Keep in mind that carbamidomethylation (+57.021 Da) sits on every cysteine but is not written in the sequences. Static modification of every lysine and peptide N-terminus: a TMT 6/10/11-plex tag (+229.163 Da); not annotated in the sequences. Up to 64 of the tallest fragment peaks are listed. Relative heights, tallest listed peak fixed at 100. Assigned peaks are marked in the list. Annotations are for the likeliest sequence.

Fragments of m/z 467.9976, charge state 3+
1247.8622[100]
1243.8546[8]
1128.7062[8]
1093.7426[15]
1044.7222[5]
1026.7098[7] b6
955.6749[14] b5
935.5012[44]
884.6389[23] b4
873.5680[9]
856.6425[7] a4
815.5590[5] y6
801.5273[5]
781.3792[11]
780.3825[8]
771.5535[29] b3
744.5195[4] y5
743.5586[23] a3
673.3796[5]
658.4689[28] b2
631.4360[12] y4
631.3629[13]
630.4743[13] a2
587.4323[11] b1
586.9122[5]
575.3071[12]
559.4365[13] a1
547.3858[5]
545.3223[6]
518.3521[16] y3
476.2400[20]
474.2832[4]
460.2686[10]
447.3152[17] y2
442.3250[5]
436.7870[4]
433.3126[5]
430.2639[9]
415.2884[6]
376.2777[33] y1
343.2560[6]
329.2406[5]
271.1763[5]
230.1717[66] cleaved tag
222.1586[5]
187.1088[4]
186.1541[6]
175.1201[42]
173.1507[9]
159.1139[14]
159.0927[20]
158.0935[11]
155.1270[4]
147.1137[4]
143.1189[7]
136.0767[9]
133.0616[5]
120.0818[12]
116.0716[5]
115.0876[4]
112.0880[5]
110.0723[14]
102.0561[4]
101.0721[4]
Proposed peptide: KALLAAK (99%)
Modifications: only the fixed ones
Molecular formula: C57[13C]12H123N12[15N]3O14
Theoretical neutral mass: 1400.9688 Da
Cleavages seen: 6 of 6
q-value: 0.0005
Precursor neutral mass: 1400.971 Da
Order not shown by the fragments: none

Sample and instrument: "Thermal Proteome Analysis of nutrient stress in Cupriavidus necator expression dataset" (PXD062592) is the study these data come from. The sample is from Cupriavidus necator H16. Proteolysis was carried out with trypsin. Mass spectrometer used: Q Exactive. The software merged each recognised isotope cluster into one peak at charge 1.